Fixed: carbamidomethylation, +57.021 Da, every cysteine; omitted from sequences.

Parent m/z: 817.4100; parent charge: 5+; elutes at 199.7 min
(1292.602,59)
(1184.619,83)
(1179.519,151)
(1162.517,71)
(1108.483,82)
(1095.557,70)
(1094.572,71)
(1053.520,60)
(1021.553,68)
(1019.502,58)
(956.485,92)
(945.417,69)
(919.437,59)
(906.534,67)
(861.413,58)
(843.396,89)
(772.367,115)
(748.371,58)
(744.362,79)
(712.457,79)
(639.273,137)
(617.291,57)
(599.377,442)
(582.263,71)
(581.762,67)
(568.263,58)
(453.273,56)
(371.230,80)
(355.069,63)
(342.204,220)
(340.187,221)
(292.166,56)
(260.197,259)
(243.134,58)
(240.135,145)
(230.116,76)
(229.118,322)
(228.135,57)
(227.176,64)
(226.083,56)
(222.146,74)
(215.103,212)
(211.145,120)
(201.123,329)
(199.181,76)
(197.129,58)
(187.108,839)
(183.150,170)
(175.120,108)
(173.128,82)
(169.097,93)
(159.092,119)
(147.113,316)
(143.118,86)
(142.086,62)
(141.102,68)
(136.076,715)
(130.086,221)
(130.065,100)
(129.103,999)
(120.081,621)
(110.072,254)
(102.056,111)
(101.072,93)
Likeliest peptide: DVYKEHFQDDVFNEKGWNYILEKYDGHLPIEIK picked at isotope +1
Estimated probability: 0.85
Modified residues: none | Elemental formula: C190H273N45O56 | Monoisotopic mass: 4080.9898 Da | Backbone bonds with an ion: 14 of 32 | Species: Homo sapiens | Measured neutral mass: 4082.014 Da (M+1 peak)
What each peak is: [(147.113, "y(1)"), (260.197, "y(2)"), (599.377, "y(5)"), (712.457, "y(6)"), (906.534, "y(8)"), (1021.553, "y(9)"), (1184.619, "y(10)"), (1094.572, "y(18)^2"), (215.103, "b(2)"), (772.367, "b(6)"), (919.437, "b(7)"), (1162.517, "b(9)"), (581.762, "b(9)^2"), (639.273, "b(10)^2"), (843.396, "b(20)^3"), (129.103, "y(1)-H2O"), (130.086, "y(1)-NH3"), (371.230, "y(3)-H2O"), (617.291, "b(5)-H2O"), (187.108, "a(2)"), (183.150, "internal LP-CO"), (199.181, "internal IL-CO"), (211.145, "internal LP"), (227.176, "internal IL"), (243.134, "internal LE"), (292.166, "internal YK"), (340.187, "internal PIE"), (453.273, "internal LPIE"), (101.072, "immonium Q"), (102.056, "immonium E"), (110.072, "immonium H"), (120.081, "immonium F"), (136.076, "immonium Y"), (159.092, "immonium W"), (582.263, "b(9)^2 13C")]

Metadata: The sample originates from Homo sapiens. Protein cleavage by trypsin. For these spectra the fragmentation method was HCD.